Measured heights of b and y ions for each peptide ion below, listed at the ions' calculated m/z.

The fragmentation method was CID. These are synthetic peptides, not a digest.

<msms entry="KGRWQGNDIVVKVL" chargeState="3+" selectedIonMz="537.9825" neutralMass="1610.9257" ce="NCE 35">
<x>180.136 186.124 231.170 264.656 279.205 342.225 357.196 359.265 393.260 414.217 450.282 458.334 471.731 528.273 528.304 542.822 557.402 577.807 627.341 635.861 656.363 670.486 691.389 713.384 740.923 742.423 785.513 827.427 899.556 942.454 956.578 1055.538 1084.636 1154.607 1253.675 1270.715</x>
<relInt>1 3 102 1 8 8 38 67 5 51 8 168 560 184 184 1 121 299 723 168 14 90 1000 14 154 197 22 12 3 58 9 6 1 21 15 1</relInt>
<label>"y3²⁺" "b2" "y2" "b4²⁺" "y5²⁺" "b3" "b6²⁺" "y3" "y7²⁺" "b7²⁺" "y8²⁺" "y4" "b8²⁺" "b9²⁺" "b4" "y10²⁺" "y5" "b10²⁺" "b11²⁺" "y11²⁺" "b5" "y6" "b12²⁺" "b6" "b13²⁺" "y13²⁺" "y7" "b7" "y8" "b8" "y9" "b9" "y10" "b10" "b11" "y11"</label>
</msms>

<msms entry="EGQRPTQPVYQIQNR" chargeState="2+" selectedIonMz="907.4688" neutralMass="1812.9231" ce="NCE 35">
<x>289.162 315.130 399.199 417.220 471.231 497.259 509.277 530.305 568.284 573.307 642.820 658.363 669.331 672.357 699.362 750.408 763.392 797.390 814.437 820.413 821.426 842.948 894.443 920.495 993.511 1017.548 1145.606 1156.575 1246.654 1284.633 1343.707 1397.717 1499.808 1525.776 1639.819</x>
<relInt>5 4 1 16 77 11 4 38 9 11 16 35 22 13 7 41 8 116 28 15 76 1000 5 8 64 281 39 60 18 55 406 60 3 23 61</relInt>
<label>"y2" "b3" "b7²⁺" "y3" "b4" "b9²⁺" "y8²⁺" "y4" "b5" "y9²⁺" "b11²⁺" "y5" "b6" "y11²⁺" "b12²⁺" "y12²⁺" "b13²⁺" "b7" "y13²⁺" "b14²⁺" "y6" "y14²⁺" "b8" "y7" "b9" "y8" "y9" "b10" "y10" "b11" "y11" "b12" "y12" "b13" "b14"</label>
</msms>

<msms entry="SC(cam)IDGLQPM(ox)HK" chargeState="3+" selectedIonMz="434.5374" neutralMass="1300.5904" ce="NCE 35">
<x>147.113 216.107 248.070 264.634 284.172 328.663 361.154 413.716 471.229 476.181 527.771 528.260 533.202 578.250 607.786 646.286 656.318 769.403 774.345 826.424 941.451 1018.433</x>
<relInt>3 1 106 13 4 5 15 136 152 10 1000 1000 30 6 46 30 13 1 3 2 1 1</relInt>
<label>"y1" "y3²⁺" "b2" "y4²⁺" "y2" "y5²⁺" "b3" "y7²⁺" "y8²⁺" "b4" "y9²⁺" "y4" "b5" "b10²⁺" "y10²⁺" "b6" "y5" "y6" "b7" "y7" "y8" "b9"</label>
</msms>

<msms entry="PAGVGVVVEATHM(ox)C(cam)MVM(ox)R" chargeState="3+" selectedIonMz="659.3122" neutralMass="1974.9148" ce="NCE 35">
<x>211.115 226.119 322.154 325.187 382.208 421.223 430.168 481.277 498.698 549.222 552.263 559.304 580.345 584.740 632.821 649.261 679.414 698.796 712.294 712.837 748.330 778.357 797.864 808.456 826.375 859.329 875.909 879.493 901.409 904.420 939.938 980.541 996.388 1097.436 1117.600 1168.473 1297.516 1396.584</x>
<relInt>5 81 6 139 53 7 18 97 29 32 29 60 66 96 47 67 18 170 4 4 357 11 158 36 1000 34 126 35 27 898 362 26 40 17 6 7 4 4</relInt>
<label>"y3²⁺" "b3" "y2" "b4" "b5" "y3" "y6²⁺" "b6" "y7²⁺" "y8²⁺" "y4" "b12²⁺" "b7" "y9²⁺" "b13²⁺" "y10²⁺" "b8" "y11²⁺" "y5" "b14²⁺" "y12²⁺" "b15²⁺" "y13²⁺" "b9" "y14²⁺" "y6" "y15²⁺" "b10" "b17²⁺" "y16²⁺" "y17²⁺" "b11" "y7" "y8" "b12" "y9" "y10" "y11"</label>
</msms>

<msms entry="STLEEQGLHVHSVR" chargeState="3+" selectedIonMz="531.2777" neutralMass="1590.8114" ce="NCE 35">
<x>175.119 181.113 189.087 249.643 274.187 299.177 302.171 361.219 367.706 424.248 431.214 452.759 498.243 498.278 516.789 560.256 581.310 597.347 616.307 659.823 688.315 702.373 709.357 734.406 745.336 752.897 847.490 858.420 904.511 995.479 1032.570 1094.548</x>
<relInt>8 2 39 3 3 17 7 14 59 19 40 234 39 39 106 12 331 14 8 8 39 1000 15 12 68 21 2 7 3 4 1 1</relInt>
<label>"y1" "y3²⁺" "b2" "y4²⁺" "y2" "y5²⁺" "b3" "y3" "y6²⁺" "y7²⁺" "b4" "y8²⁺" "b9²⁺" "y4" "y9²⁺" "b5" "y10²⁺" "y5" "b11²⁺" "b12²⁺" "b6" "y12²⁺" "b13²⁺" "y6" "b7" "y13²⁺" "y7" "b8" "y8" "b9" "y9" "b10"</label>
</msms>

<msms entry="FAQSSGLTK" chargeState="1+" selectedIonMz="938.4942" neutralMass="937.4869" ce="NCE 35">
<x>347.171 361.245 418.266 434.203 505.298 521.235 578.257 592.330 691.341 720.389 791.426 792.389</x>
<relInt>139 99 531 84 568 146 142 1000 449 441 171 440</relInt>
<label>"b3" "y3" "y4" "b4" "y5" "b5" "b6" "y6" "b7" "y7" "y8" "b8"</label>
</msms>